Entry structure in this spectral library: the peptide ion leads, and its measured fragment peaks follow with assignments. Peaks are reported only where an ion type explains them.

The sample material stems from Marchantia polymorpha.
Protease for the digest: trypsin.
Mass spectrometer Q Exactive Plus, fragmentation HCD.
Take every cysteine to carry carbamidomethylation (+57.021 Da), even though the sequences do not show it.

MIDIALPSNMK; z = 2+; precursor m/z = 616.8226
217.137 = 100 a2; 576.280 = 81 y5; 360.158 = 47 b3; 988.512 = 46 y9; 760.401 = 37 y7;
245.132 = 25 b2; 104.053 = 24 M immonium; 689.364 = 24 y6; 300.155 = 14 internal DIA; 873.484 = 14 y8;
185.128 = 11 internal IA; 201.123 = 9 internal ID-CO; 229.118 = 9 internal ID; 157.134 = 8 internal IA-CO; 299.135 = 8 internal PSN;
413.239 = 7 internal IDIA; 559.253 = 6 y5-NH3; 445.247 = 6 a4; 430.174 = 6 internal PSNM; 544.280 = 5 b5;
392.196 = 4 y3; 479.229 = 4 y4; 558.267 = 4 y5-H2O; 473.240 = 4 b4; 342.203 = 3 internal IDI;
147.113 = 3 y1; 1101.589 = 3 y10; 129.102 = 3 y1-H2O; 671.352 = 2 y6-H2O; 278.153 = 2 y2;
281.123 = 2 internal PSN-H2O; 516.286 = 2 a5
ID confidence: very strong, 99%

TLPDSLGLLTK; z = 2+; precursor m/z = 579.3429
187.144 = 100 a2; 472.275 = 85 y9(2+); 943.543 = 57 y9; 731.464 = 24 y7; 846.490 = 24 y8;
215.139 = 19 b2; 213.086 = 17 internal PD; 463.270 = 12 y9-H2O(2+); 531.349 = 11 y5; 583.306 = 9 internal PDSLGL;
185.092 = 8 internal PD-CO; 248.160 = 7 y2; 300.118 = 6 internal PDS; 147.112 = 6 y1; 361.245 = 5 y3;
644.431 = 5 y6; 129.102 = 4 y1-H2O; 413.202 = 3 internal LPDS; 925.534 = 3 y9-H2O; 797.437 = 3 b8;
130.086 = 2 y1-NH3; 828.482 = 2 y8-H2O; 470.225 = 2 internal PDSLG; 201.123 = 2 internal SL; 474.328 = 2 y4;
230.149 = 1 y2-H2O; 371.228 = 1 internal SLGL; 779.426 = 1 b8-H2O; 282.108 = 1 internal PDS-H2O; 343.235 = 1 y3-H2O;
666.349 = 1 b7-H2O; 528.815 = 1 y10(2+); 284.198 = 1 a3
ID confidence: very strong, 99%

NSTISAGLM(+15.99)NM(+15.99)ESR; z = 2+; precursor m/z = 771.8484
285.119 = 100 b3-H2O; 1127.481 = 97 y10; 1063.483 = 71 y10-CH4SO; 969.414 = 53 y8; 202.082 = 51 b2;
905.414 = 45 y8-CH4SO; 1040.452 = 35 y9; 398.203 = 34 b4-H2O; 303.130 = 32 b3; 976.452 = 27 y9-CH4SO;
1240.563 = 26 y11; 799.310 = 22 y6; 1176.573 = 18 y11-CH4SO; 262.152 = 16 y2; 912.393 = 13 y7;
174.087 = 13 a2; 652.272 = 13 y5; 187.144 = 12 internal TI-CO; 275.135 = 11 a3; 175.119 = 10 y1;
564.245 = 10 y10(2+); 735.308 = 10 y6-CH4SO; 215.139 = 9 internal TI; 662.305 = 8 y12-H2O(2+); 848.392 = 7 y7-CH4SO;
1341.607 = 7 y12; 1109.465 = 6 y10-H2O; 538.230 = 5 y4; 1277.608 = 5 y12-CH4SO; 102.056 = 5 E immonium;
197.128 = 5 internal TI-H2O; 485.233 = 5 b5-H2O
ID confidence: very strong, 99%

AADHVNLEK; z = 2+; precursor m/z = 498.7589
147.113 = 100 y1; 129.102 = 82 y1-H2O; 130.086 = 74 y1-NH3; 427.721 = 64 y7(2+); 370.208 = 63 y6(2+);
115.087 = 57 a2; 721.361 = 52 b7; 608.277 = 52 b6; 463.239 = 46 y8(2+); 143.081 = 46 b2;
602.350 = 43 y5; 102.055 = 42 E immonium; 854.433 = 37 y7; 494.235 = 37 b5; 395.166 = 36 b4;
258.144 = 35 y2-H2O; 850.401 = 34 b8; 739.409 = 33 y6; 503.282 = 33 y4; 110.071 = 31 H immonium;
276.155 = 28 y2; 367.172 = 24 a4; 489.753 = 18 p-H2O(2+); 253.093 = 17 internal DH; 693.370 = 14 a7;
454.236 = 12 y8-H2O(2+); 225.096 = 10 internal DH-CO; 258.108 = 10 b3; 352.162 = 9 internal DHV; 389.239 = 9 y3;
464.260 = 8 internal HVNL; 237.134 = 7 internal HV; 822.404 = 7 a8; 324.129 = 7 internal ADH; 418.716 = 7 y7-H2O(2+);
186.124 = 6 internal VN-CO; 228.133 = 6 internal NL; 703.350 = 5 b7-H2O; 590.263 = 5 b6-H2O; 925.465 = 5 y8;
214.119 = 5 internal VN; 304.642 = 5 b6(2+); 209.139 = 5 internal HV-CO; 833.372 = 4 b8-NH3; 454.730 = 4 y8-NH3(2+);
832.391 = 4 b8-H2O
ID confidence: very strong, 99%